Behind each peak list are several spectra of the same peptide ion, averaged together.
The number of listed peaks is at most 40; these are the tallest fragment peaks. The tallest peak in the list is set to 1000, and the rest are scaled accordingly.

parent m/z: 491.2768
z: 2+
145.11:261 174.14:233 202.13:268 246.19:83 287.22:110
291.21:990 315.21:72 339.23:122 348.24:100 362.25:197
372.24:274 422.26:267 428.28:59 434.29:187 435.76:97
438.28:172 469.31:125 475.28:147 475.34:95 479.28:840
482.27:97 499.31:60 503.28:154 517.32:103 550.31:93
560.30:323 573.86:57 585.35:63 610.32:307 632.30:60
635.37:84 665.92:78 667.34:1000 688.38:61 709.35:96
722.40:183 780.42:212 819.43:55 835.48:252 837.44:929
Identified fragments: 291.21 is y1 +K[iTRAQ4plex]; 422.26 is y2 +M; 479.28 is y3 +G; 610.32 is y4 +M; 667.34 is y5 +G; 780.42 is y6 +I; 202.13 is b1 +[iTRAQ4plex]-G; 315.21 is b2 +I; 372.24 is b3 +G; 503.28 is b4 +M; 560.30 is b5 +G; 174.14 is a1; 287.22 is a2; 475.28 is a4; 482.27 is prec-H2O^2+; 145.11 is tag ion
Peptide matches:
- [iTRAQ4plex]-GIGMGMK[iTRAQ4plex], high
Theoretical neutral mass: 980.5391 Da
Matched intensity: 62%
Backbone bonds with an ion: 6 of 6
Residues the ladder does not order: none

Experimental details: Taxonomy: Plasmodium falciparum. Fragmentation: HCD.